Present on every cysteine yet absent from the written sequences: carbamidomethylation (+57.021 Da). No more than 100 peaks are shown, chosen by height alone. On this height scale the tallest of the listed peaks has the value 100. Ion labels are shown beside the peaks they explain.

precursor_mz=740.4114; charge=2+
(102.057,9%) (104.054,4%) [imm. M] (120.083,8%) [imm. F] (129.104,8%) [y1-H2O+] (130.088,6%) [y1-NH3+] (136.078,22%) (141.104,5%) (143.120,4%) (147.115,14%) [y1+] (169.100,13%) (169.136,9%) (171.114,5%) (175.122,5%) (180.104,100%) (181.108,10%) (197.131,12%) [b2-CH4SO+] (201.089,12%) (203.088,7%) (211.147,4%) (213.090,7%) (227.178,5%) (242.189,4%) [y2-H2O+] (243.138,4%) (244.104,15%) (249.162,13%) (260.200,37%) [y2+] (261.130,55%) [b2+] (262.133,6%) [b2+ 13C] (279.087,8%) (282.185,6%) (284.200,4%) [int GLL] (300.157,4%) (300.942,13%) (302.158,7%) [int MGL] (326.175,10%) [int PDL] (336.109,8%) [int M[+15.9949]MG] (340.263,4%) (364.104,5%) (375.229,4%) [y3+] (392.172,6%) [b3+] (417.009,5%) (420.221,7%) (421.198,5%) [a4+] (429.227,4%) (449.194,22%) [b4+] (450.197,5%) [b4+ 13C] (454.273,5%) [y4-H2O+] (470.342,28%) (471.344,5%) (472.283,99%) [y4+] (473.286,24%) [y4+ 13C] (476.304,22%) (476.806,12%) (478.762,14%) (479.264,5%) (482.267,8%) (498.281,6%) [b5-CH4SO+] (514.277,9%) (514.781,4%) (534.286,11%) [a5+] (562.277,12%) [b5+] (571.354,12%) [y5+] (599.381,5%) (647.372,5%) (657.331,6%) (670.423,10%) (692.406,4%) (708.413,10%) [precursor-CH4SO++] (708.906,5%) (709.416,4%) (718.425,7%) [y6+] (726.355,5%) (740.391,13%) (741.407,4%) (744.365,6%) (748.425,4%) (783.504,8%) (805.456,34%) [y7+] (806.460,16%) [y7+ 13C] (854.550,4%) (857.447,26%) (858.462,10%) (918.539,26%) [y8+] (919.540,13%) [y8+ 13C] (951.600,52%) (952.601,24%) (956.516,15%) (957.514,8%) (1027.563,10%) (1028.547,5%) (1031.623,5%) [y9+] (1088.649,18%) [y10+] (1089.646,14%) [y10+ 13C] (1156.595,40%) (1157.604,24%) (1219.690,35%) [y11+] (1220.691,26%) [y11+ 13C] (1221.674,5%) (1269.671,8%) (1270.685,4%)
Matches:
1. IM[+15.9949]MGLLSFVPDLK, probability 99%
Chemical formula: C68H114N14O18S2; Monoisotopic mass: 1478.7877 Da; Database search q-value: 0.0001; Species: Carnobacterium maltaromaticum; Precursor neutral mass: 1478.808 Da; Order taken from the database: I1-M2

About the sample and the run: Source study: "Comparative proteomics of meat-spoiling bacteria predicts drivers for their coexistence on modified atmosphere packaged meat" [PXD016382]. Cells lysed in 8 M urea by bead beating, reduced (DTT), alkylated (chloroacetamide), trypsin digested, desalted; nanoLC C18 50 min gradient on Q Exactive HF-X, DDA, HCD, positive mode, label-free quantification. Sample conditions: material: bacterial cells; medium: meat simulation medium; time: exponential growth phase. Cleaved with trypsin. Which instrument and fragmentation? Q Exactive HF-X and HCD.